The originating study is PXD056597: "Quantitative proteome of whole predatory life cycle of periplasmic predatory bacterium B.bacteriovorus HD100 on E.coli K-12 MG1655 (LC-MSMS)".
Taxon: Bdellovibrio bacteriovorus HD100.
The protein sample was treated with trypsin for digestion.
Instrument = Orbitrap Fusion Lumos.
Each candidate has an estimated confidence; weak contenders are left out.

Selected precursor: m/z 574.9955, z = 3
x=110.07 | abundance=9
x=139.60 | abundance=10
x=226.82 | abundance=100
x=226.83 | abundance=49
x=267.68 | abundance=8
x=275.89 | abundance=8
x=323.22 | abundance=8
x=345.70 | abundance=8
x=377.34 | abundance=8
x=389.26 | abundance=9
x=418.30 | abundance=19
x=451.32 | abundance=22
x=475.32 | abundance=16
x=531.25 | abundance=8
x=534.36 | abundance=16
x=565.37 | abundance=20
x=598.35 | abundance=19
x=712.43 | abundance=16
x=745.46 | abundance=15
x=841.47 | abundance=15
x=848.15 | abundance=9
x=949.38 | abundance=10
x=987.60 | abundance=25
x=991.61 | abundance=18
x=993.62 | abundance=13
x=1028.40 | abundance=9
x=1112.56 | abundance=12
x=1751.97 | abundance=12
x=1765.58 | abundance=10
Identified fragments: 418.30 = b1 | 451.32 = y1 | 534.36 = y2-CH4SO | 565.37 = b2 | 598.35 = y2 | 712.43 = b3 | 841.47 = b4
Best match: (+304.21)-LFFENAVM(+15.99)K(+304.21) (very high)
Elemental formula: C68[13C]14H129N13[15N]4O20S; Calculated mass: 1721.9672 Da; Mass error: -1.4 ppm; Matched intensity: 25%; Cleavages seen: 6 of 8; Protein: arsenite-transporting ATPase (Bd3763, Q6MH02); Position in protein: 109-117; Organism: Bdellovibrio bacteriovorus; Order taken from the database: N5-V7